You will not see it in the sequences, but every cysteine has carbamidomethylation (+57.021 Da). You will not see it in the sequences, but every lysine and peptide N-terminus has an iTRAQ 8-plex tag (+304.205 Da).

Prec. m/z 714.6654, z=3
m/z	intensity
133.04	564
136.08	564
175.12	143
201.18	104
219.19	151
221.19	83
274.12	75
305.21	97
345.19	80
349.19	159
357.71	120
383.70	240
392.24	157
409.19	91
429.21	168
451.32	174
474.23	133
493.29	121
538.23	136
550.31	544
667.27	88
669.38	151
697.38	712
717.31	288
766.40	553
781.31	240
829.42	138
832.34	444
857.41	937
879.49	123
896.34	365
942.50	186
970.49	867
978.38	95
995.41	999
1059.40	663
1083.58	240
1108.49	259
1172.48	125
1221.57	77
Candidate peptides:
  STGFCLIYDNEESM[Oxidation]R (high)
Formula: C83[13C]7H140N23[15N]O32S2
Calculated mass: 2140.9712 Da
Precursor error: +1.5 ppm
Bonds covered: 13 of 14
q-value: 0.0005
Neutral mass: 2140.974 Da
Order taken from the database: S13-M14
Explained peaks: y1 +R at 175.12, y3 +SM[Oxidation] at 409.19, y4 +E at 538.23, y5 +E at 667.27, y6 +N at 781.31, y7 +D at 896.34, y8 +Y at 1059.40, y9 +I at 1172.48, b1 +S at 392.24, b2 +T at 493.29, b3 +G at 550.31, b4 +F at 697.38, b5 +C at 857.41, b6 +L at 970.49, b7 +I at 1083.58, y3-64 at 345.19, y4-64 at 474.23, y6-64 at 717.31, y7-64 at 832.34, y8-64 at 995.41, y9-64 at 1108.49, y10-64 at 1221.57, a4 at 669.38, a5 at 829.42, a6 at 942.50, internal CL at 274.12, immonium C(cam) at 133.04, immonium Y at 136.08, whole tag at 305.21

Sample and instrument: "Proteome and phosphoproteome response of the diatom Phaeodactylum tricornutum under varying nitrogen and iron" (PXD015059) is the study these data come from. The sample was taken from Phaeodactylum tricornutum. Recorded for this sample: material: cells. Cleaved with trypsin. MS instrument: LTQ Orbitrap Velos.